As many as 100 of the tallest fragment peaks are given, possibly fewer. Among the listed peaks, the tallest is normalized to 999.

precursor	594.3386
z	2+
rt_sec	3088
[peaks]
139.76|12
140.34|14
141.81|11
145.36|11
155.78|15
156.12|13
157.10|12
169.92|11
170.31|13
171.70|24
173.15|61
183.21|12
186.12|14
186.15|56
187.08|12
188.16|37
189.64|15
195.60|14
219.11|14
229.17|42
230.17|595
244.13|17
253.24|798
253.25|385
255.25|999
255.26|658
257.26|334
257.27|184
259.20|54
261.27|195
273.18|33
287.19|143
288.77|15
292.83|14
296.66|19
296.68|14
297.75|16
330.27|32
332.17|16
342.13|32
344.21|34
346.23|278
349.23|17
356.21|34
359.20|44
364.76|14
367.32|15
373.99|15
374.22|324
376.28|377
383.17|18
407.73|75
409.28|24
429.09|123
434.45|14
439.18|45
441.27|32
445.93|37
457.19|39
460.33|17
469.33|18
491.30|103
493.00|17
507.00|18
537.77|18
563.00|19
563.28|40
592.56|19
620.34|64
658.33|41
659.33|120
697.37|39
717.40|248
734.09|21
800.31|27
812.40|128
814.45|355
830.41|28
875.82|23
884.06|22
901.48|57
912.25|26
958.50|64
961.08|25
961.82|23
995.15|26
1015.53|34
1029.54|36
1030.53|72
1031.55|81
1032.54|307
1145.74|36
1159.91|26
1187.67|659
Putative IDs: {"[TMT6plex]-GSPPEDK[TMT6plex]": "high, 99%"}
Modified residues: a TMT 6/10/11-plex tag on the N-terminus and a TMT 6/10/11-plex tag on K7 | Calculated mass: 1186.6599 Da | Precursor mass error: +2.3 ppm | Bond coverage: 6 of 6 | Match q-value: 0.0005 | Measured neutral mass: 1186.663 Da | Residues whose order the peaks leave open: none
Fragment annotation: whole tag 230.17, a1 259.20, b1 287.19, int PED 342.13, a2 346.23, b2-H2O 356.21, y4^2+ 359.20, b2 374.22, y1 376.28, y5^2+ 407.73, int PPED 439.18, y2 491.30, y3 620.34, b5 697.37, y4 717.40, b6 812.40, y5 814.45, y6 901.48, prec 1187.67

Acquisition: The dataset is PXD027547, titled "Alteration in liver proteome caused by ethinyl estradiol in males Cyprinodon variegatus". The sample was sourced from Cyprinodon variegatus. The study asks how the synthetic estrogen ethinyl estradiol changes the liver proteome of adult male sheepshead minnow. Fish were exposed to 100 ng/L ethinyl estradiol or a DMSO solvent control for 7 days. Five pools per treatment, each of three fish, were labelled in one TMT10-plex set and split into 8 fractions. The digest was prepared with trypsin. The spectra were recorded on LTQ Orbitrap Elite.